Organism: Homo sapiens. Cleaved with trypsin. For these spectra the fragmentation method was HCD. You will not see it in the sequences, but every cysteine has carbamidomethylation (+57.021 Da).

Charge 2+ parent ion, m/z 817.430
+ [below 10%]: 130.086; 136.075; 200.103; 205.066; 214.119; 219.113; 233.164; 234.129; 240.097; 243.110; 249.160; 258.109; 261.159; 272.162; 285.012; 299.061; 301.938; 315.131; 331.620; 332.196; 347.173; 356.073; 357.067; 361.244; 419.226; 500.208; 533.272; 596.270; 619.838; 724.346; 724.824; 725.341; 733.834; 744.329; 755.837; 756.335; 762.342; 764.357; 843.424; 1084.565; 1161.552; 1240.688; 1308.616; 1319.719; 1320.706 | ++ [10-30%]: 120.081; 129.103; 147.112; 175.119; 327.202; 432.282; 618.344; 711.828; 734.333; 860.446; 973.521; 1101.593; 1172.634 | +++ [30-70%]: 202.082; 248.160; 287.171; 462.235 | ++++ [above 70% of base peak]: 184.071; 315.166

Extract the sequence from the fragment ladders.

The uncharged mass of the precursor at m/z 817.430 (2+) is 1632.845 Da.

Here is the y series, read from the C-terminus and starting from water plus a proton (19.018):
y1 147.112: +128.094 = K
y2 248.160: +101.048 = T
y3 361.244: +113.084 = L/I
y4 432.282: +71.038 = A
y ion 618.344: +186.062 = a gap, perhaps W, or A + D, or E + G
y ion 860.446: +242.102 = a gap, perhaps N + Q
y ion 973.521: +113.075 = L/I
y ion 1101.593: +128.072 = Q
y ion 1172.634: +71.041 = A
From the final y ion to the full peptide (MH+): 461.22 = a gap of unknown composition

b series from the N-terminal end, starting value H+ (1.007):
b2 202.082: +201.075 = a gap, perhaps N + S
b3 315.166: +113.084 = L/I
b4 462.235: +147.069 = F
b5 533.272: +71.037 = A

Combined: [gap 201.075]LFAQL[gap 242.102][gap 186.062]ALTK. These steps give only the mass of each gap. Any L could be I.

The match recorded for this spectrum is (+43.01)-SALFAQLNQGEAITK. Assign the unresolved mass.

201.075 Da is (+43.01)-SA, whose residues add up to 201.075.
242.102 Da is NQ, whose residues add up to 242.102.
186.062 Da is GE, whose residues add up to 186.064.
The whole peptide comes to 1632.847 Da, against 1632.845 measured.

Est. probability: 99%
Interpreted peaks: 120.081 [imm F] | 129.103 [y1-18] | 130.086 [y1-17] | 147.112 [y1] | 184.071 [b2-18] | 200.103 [internal AQ] | 202.082 [b2] | 219.113 [internal FA] | 233.164 [internal LF-28] | 240.097 [internal GEA-18] | 243.110 [internal NQ] | 248.160 [y2] | 258.109 [internal GEA] | 261.159 [internal LF] | 287.171 [a3] | 315.131 [internal QGE] | 315.166 [b3] | 332.196 [internal ALF] | 347.173 [internal FAQ] | 361.244 [y3] | 432.282 [y4] | 462.235 [b4] | 533.272 [b5] | 618.344 [y6] | 843.424 [y8-17] | 860.446 [y8] | 973.521 [y9] | 1084.565 [y10-17] | 1101.593 [y10] | 1172.634 [y11]